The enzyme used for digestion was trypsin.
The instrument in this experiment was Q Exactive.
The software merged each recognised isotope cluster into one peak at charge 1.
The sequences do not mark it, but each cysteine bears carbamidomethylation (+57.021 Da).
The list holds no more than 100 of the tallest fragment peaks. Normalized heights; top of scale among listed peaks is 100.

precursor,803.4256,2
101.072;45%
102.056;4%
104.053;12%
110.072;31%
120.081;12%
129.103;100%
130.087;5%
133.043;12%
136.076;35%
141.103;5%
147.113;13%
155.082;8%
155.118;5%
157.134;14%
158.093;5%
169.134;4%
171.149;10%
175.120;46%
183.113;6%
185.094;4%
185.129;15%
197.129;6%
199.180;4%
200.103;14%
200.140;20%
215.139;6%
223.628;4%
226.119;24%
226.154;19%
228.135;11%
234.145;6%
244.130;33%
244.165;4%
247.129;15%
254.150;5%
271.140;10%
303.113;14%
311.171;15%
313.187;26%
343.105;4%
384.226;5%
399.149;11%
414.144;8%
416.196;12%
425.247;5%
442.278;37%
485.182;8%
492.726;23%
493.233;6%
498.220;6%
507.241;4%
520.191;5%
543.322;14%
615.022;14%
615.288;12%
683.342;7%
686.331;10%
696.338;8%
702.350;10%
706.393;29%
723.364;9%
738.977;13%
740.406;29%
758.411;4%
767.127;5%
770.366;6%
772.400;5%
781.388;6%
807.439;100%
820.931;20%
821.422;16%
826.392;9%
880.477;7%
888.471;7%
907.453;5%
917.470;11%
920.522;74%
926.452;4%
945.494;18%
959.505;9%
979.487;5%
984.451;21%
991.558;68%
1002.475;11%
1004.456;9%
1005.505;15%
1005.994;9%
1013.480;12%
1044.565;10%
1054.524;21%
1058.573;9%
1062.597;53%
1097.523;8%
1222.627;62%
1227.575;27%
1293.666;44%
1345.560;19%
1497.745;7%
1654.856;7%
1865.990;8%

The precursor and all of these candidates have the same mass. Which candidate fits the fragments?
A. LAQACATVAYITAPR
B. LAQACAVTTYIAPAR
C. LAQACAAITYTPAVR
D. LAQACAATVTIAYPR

LAQACAAITYTPAVR, option C.

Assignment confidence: very strong
Annotation:
y7 807.439
y8 920.522
y9 991.558
y11 1222.627
y10 1062.597
y1 175.120
Q immonium 101.072
y12 1293.666
y4 442.278
Y immonium 136.076
y6 706.393
b3 313.187
b2 185.129
int AQ 200.103
y5 543.322
a2 157.134
int ACA 303.113
C(cam) immonium 133.043
int CAAI 416.196
b6 615.288
b7 686.331
int AQA 271.140
int IT 215.139
int IT-H2O 197.129
y4-NH3 425.247
b4 384.226
y1-NH3 158.093